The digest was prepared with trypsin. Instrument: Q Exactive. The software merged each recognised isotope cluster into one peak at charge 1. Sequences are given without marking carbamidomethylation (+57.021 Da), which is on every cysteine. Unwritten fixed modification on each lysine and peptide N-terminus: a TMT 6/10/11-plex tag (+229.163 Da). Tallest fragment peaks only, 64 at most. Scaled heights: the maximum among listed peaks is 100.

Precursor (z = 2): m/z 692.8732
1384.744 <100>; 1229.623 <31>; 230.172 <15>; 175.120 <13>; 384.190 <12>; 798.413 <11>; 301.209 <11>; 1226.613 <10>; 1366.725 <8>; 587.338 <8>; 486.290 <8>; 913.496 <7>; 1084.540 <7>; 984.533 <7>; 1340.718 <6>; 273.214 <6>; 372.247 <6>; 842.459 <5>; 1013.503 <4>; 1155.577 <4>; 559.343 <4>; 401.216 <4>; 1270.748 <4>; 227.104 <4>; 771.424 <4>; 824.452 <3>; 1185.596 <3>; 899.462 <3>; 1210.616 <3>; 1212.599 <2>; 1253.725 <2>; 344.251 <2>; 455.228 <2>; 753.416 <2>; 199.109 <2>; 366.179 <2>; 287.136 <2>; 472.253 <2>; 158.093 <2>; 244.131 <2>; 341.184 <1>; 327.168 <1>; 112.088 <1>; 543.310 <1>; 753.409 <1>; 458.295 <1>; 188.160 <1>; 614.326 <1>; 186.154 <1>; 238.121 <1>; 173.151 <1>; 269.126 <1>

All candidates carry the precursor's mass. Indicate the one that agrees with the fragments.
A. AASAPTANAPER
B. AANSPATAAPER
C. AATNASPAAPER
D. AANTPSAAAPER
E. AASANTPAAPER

Candidate D: AANTPSAAAPER. b and y ions matched to peaks: 10 for A, 13 for B, 13 for C, 16 for D and 11 for E.

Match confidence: 99%
Fragment annotation: 112.09 = immonium R-NH3; 158.09 = y1-NH3; 175.12 = y1; 230.17 = intact tag; 273.21 = a1; 287.14 = y2-NH3; 301.21 = b1; 327.17 = internal PSAA; 344.25 = a2; 372.25 = b2; 384.19 = y3-NH3; 401.22 = y3; 455.23 = y4-NH3; 458.30 = a3; 472.25 = y4; 486.29 = b3; 559.34 = a4; 587.34 = b4; 614.33 = y6; 753.41 = b6-H2O; 771.42 = b6; 798.41 = y8; 824.45 = b7-H2O; 842.46 = b7; 899.46 = y9; 913.50 = b8; 984.53 = b9; 1013.50 = y10; 1084.54 = y11; 1384.74 = parent